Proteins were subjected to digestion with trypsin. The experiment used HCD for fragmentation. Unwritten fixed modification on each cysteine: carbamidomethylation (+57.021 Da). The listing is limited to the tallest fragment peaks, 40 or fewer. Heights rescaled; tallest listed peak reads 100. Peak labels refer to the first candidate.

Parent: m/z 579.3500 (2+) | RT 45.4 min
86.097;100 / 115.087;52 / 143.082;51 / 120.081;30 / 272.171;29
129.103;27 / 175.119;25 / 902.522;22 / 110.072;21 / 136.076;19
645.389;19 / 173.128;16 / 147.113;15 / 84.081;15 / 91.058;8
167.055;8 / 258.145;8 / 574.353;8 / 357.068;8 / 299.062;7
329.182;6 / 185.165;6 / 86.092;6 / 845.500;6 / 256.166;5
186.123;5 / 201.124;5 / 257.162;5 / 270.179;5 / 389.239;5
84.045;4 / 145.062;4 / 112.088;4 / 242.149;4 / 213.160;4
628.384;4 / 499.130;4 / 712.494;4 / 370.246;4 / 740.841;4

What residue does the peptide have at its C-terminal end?
Lysine (K)

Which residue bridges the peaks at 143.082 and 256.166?
The difference is 113.084, which corresponds to leucine or isoleucine (L/I), residue mass 113.084.

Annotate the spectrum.
147.113,y1
389.239,y3
574.353,y5
645.389,y6
845.500,y8
902.522,y9
143.082,b1
256.166,b2
129.103,y1-H2O
258.145,y2-H2O
115.087,a1
173.128,int. SI-CO
186.123,int. GK
201.124,int. SI
242.149,int. IAG
329.182,int. GSIA
370.246,int. IAGK
84.045,imm E-H2O
84.081,imm K-NH3
86.097,imm L/I

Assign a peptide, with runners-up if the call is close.
#1 (+43.01)-VLGSIAGKLEK	firm, 99%

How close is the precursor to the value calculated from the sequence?
Theoretical m/z 579.3481; mass error +3.3 ppm.

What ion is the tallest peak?
That peak, m/z 86.097, is imm L/I: the immonium ion of leucine or isoleucine.